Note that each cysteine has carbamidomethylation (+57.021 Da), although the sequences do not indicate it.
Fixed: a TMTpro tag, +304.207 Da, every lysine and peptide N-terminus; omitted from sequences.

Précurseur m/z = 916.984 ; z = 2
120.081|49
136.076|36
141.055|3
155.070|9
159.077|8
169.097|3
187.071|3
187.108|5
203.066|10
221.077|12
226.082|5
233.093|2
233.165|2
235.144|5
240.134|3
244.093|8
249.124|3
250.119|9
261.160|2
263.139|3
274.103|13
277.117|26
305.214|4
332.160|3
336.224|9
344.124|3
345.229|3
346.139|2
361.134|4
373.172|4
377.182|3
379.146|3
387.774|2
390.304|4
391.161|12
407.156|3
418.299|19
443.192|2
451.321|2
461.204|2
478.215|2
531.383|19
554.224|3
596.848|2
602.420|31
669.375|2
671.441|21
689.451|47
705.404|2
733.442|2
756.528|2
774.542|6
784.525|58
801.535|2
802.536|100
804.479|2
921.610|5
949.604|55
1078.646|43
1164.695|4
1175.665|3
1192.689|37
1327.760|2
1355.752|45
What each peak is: 802.54 (b5), 784.53 (b5-H2O), 949.60 (b6), 120.08 (immonium F), 689.45 (b4), 1355.75 (b9), 1078.65 (b7), 1192.69 (b8), 136.08 (immonium Y), 602.42 (b3), 277.12 (int(FE)), 671.44 (b4-H2O), 418.30 (b1), 531.38 (b2), 274.10 (y3-H2O), 391.16 (int(FEN)), 221.08 (y2), 203.07 (y2-H2O), 244.09 (int(EN)), 159.08 (int(AS)), 774.54 (a5), 226.08 (int(EN-H2O)), 921.61 (a6), 187.11 (int(VS)), 235.14 (int(YV-CO)), 361.13 (y4-H2O), 373.17 (int(VSAD)), 1164.70 (a8), 390.30 (a1), 305.21 (whole tag), 1175.67 (b8-NH3), 407.16 (int(ENY)), 187.07 (int(AD)), 377.18 (int(NYV)), 249.12 (int(FE-CO)), 169.10 (int(VS-H2O)), 379.15 (y4), 263.14 (int(YV)), 554.22 (int(FENY)), 1327.76 (a9), 261.16 (int(LF)), 478.22 (y5), 233.17 (int(LF-CO))
Top candidate: LLASLFENYVSADS (almost certain)
Mods: only the fixed ones
Chemical formula: C77[13C]7H130N16[15N]2O27
Monoisotopic mass: 1831.9528 Da
Cleavages seen: 11 of 13
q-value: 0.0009
Protein's organism: Python bivittatus
Observed mass: 1831.953 Da
Peptide ends: one end was not made by the enzyme
Residues whose order the peaks leave open: S11-A12, D13-S14

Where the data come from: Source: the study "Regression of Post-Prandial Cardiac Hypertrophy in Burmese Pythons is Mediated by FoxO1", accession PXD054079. Species of origin: Python bivittatus. The sample: material: heart ventricle tissue; mixed: pooled feeding timepoints (TMT multiplex). Digestion: trypsin. Acquisition instrument: Q Exactive HF-X. Fragment m/z values are singly charged equivalents where a charge could be assigned, and as recorded otherwise.